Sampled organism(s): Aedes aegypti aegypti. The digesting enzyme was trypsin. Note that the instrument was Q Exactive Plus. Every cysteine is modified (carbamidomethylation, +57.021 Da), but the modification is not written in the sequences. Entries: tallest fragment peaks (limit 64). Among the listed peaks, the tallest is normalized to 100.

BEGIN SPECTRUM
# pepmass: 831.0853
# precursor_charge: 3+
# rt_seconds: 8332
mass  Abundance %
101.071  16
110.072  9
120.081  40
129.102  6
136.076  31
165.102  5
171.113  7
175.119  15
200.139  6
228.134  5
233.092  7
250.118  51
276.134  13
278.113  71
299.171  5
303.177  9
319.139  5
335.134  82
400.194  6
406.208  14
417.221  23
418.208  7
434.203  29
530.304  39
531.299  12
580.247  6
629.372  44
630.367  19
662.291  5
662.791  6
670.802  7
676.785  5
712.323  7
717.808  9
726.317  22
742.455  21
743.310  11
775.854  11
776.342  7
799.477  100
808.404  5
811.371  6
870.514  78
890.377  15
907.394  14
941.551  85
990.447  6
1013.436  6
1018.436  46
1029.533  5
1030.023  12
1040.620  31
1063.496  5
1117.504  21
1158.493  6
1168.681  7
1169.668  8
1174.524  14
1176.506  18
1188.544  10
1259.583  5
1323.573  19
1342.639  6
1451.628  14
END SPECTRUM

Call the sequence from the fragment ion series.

Given a precursor m/z of 831.0853 and a charge of 3+, the neutral mass equals 2490.234 Da.

The y ions, taken from the C-terminus, build up from water plus a proton (19.018):
y1 175.119: +156.101 = R
y2 303.177: +128.058 = Q
y3 417.221: +114.044 = N
y4 530.304: +113.083 = L/I
y5 629.372: +99.068 = V
y6 742.455: +113.083 = L/I
y7 799.477: +57.022 = G
y8 870.514: +71.037 = A
y9 941.551: +71.037 = A
y10 1040.620: +99.069 = V
y11 1168.681: +128.061 = Q
From the last y ion to the intact peptide (MH+): 1322.56 = an open gap

Beginning at a proton (1.007), read the b ions from the N-terminus:
b2 278.113: +277.106 = a gap that could be N + Y
b3 335.134: +57.021 = G
b4 434.203: +99.069 = V
b ion 1013.436: +579.233 = an open gap
b ion 1176.506: +163.070 = Y
b ion 1323.573: +147.067 = F
b ion 1451.628: +128.055 = Q

These singly charged ions give only part of the sequence: <277.106>GV<579.233>YFQVAAGLVLNQR. Any L could be I.

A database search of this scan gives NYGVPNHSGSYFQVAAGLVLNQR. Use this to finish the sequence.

277.106: NY, 277.106 by calculation
579.233: PNHSGS, 579.240 by calculation
Whole peptide: calculated 2490.240 Da, measured 2490.234.

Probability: 99%
Annotated peaks:
mz,ion
101.071,imm. Q
110.072,imm. H
120.081,imm. F
136.076,imm. Y
171.113,int VA
175.119,y1
200.139,int QV-CO
228.134,int QV
250.118,a2
276.134,int FQ
278.113,b2
299.171,int QVA
303.177,y2
335.134,b3
400.194,y3-NH3
406.208,a4
417.221,y3
434.203,b4
530.304,y4
580.247,b11-NH3^2
629.372,y5
662.291,b12^2
662.791,b12^2 isotope
717.808,b13-NH3^2
726.317,b13^2
742.455,y6
775.854,b14^2
799.477,y7
811.371,b15^2
870.514,y8
941.551,y9
1013.436,b10
1029.533,y19^2
1040.620,y10
1158.493,b11-H2O
1168.681,y11
1176.506,b11
1323.573,b12
1451.628,b13